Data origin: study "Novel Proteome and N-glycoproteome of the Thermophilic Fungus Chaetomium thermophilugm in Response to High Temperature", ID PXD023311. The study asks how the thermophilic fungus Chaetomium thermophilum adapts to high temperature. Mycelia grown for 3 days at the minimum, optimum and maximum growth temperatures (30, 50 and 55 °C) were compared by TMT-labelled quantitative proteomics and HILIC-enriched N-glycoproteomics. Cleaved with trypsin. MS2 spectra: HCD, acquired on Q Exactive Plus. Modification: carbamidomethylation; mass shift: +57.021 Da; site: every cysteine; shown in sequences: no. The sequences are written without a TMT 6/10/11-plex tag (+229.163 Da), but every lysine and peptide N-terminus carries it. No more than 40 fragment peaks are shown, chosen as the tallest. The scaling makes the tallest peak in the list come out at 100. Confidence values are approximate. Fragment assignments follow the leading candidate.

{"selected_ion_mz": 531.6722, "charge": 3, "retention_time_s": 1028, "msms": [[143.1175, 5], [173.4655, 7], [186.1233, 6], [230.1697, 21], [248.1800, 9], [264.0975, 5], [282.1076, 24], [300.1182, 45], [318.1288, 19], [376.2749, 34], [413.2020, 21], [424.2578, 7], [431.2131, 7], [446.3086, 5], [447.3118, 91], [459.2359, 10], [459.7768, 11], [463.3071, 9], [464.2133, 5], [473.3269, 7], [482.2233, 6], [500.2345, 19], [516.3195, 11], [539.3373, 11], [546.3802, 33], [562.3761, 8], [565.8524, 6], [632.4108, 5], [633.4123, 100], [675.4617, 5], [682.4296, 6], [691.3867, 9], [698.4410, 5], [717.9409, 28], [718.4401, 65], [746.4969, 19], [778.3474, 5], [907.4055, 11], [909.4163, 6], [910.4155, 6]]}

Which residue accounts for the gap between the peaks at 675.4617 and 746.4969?
For a gap of 71.0352, the match is alanine (A), with residue mass 71.0371.

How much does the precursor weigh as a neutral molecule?
1591.995 Da; that is (m/z − 1.00728) times 3.

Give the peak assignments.
| m/z | ion |
|---|---|
| 376.2749 | y1 |
| 463.3071 | y2 |
| 562.3761 | y3 |
| 675.4617 | y4 |
| 746.4969 | y5 |
| 424.2578 | b3++ |
| 459.7768 | b4++ |
| 516.3195 | b5++ |
| 565.8524 | b6++ |
| 230.1697 | tag ion |

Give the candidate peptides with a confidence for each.
MKEALVSK [secure]

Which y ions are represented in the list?
y1, y2, y3, y4 and y5.